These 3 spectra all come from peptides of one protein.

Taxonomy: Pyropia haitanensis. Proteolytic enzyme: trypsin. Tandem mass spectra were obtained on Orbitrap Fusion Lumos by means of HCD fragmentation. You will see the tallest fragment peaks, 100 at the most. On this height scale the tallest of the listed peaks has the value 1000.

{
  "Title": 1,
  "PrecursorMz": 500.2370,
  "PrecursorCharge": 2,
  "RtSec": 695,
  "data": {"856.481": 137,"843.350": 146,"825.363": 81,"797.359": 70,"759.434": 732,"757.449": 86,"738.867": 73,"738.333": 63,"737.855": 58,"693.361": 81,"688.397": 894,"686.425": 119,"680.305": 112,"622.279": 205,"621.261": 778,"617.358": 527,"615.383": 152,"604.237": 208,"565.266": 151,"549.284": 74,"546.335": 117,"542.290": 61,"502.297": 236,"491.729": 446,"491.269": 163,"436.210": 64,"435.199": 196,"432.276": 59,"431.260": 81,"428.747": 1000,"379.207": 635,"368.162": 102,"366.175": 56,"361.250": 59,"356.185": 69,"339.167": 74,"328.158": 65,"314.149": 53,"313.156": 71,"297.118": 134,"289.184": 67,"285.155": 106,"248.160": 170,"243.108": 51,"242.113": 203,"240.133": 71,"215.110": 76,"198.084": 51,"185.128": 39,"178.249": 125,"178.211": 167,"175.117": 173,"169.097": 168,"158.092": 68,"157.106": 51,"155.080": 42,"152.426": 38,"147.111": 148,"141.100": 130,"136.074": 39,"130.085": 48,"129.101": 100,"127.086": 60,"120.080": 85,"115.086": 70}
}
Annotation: y1 +R at 175.117, y3 +FG at 379.207, y5 +AD at 565.266, y6 +D at 680.305, y7 +Y at 843.350, b3 +RYD at 435.199, b5 +AD at 621.261, b7 +FG at 825.363, y1-18 at 157.106, y1-17 at 158.092, y2-17 at 215.110, b5-17 at 604.237, a7 at 797.359, precursor-17^2+ at 491.729, imm(F) at 120.080, imm(Y) at 136.074
Top candidate: RYDADFGR, probability 98%

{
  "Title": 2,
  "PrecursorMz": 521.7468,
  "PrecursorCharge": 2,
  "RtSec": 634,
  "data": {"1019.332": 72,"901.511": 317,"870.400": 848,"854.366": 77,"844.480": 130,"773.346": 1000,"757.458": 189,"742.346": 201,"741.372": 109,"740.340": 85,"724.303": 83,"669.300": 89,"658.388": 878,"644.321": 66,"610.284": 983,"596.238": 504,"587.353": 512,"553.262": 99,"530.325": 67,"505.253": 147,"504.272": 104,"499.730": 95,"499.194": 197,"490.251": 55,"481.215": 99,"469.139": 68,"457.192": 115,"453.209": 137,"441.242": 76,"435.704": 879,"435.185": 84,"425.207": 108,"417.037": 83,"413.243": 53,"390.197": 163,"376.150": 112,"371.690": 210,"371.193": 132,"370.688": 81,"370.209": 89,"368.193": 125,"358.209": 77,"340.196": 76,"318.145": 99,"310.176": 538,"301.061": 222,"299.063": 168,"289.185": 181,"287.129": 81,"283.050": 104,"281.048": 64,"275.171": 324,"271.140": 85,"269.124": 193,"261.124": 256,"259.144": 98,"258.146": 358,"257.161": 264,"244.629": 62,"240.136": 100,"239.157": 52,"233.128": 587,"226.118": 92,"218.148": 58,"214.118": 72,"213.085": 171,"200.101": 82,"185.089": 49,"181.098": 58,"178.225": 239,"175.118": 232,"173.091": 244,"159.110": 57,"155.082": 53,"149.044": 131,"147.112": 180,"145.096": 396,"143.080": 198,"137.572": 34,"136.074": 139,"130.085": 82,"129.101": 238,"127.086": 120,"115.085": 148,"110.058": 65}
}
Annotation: y1 +K at 147.112, y2 +Q at 275.171, y3 +D at 390.197, y4 +Y at 553.262, y5 +G at 610.284, y6 +Y at 773.346, y7 +P at 870.400, y7^2+ at 435.704, b2 +AT at 173.091, y1-18 at 129.101, y1-17 at 130.085, y2-18 at 257.161, y2-17 at 258.146, b2-18 at 155.082, a2 at 145.096, int PYG at 318.145, int PYGYD at 596.238, imm(Y) at 136.074
Top candidate: ATPYGYDQK, probability 99%

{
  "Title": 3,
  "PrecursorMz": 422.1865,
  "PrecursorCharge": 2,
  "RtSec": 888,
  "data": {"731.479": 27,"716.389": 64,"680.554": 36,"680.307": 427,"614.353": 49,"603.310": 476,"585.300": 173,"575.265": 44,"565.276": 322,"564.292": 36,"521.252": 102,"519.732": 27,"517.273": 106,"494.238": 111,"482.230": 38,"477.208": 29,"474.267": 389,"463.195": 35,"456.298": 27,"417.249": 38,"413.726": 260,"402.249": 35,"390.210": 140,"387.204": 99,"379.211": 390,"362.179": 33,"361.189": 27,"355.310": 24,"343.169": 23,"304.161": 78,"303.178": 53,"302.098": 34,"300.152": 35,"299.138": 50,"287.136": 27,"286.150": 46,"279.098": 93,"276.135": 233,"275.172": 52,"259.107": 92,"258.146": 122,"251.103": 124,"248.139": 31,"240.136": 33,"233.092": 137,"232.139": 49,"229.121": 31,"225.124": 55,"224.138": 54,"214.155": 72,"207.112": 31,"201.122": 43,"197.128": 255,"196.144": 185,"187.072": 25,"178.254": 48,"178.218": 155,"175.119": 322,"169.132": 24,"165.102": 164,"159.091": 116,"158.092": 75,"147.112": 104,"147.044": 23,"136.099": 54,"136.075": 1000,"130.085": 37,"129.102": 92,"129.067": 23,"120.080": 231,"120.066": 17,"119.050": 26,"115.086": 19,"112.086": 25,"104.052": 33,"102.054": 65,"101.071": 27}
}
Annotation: y1 +R at 175.119, y2 +G at 232.139, y3 +F at 379.211, y4 +D at 494.238, y5 +A at 565.276, y6 +D at 680.307, b2 +YD at 279.098, y1-17 at 158.092, y3-17 at 362.179, y4-17 at 477.208, a2 at 251.103, int DAD at 302.098, imm(R-17) at 112.086, imm(F) at 120.080, imm(Y) at 136.075
Top candidate: YDADFGR, probability 99%

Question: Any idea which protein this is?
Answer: Uncharacterized protein (I4F81_002438, A0ACC3BPD0, Pyropia yezoensis).

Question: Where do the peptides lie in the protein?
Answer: RYDADFGR (191-198), YDADFGR (192-198), ATPYGYDQK (297-305).

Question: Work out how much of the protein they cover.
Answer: Covered: 17 of 404 residues = 4%.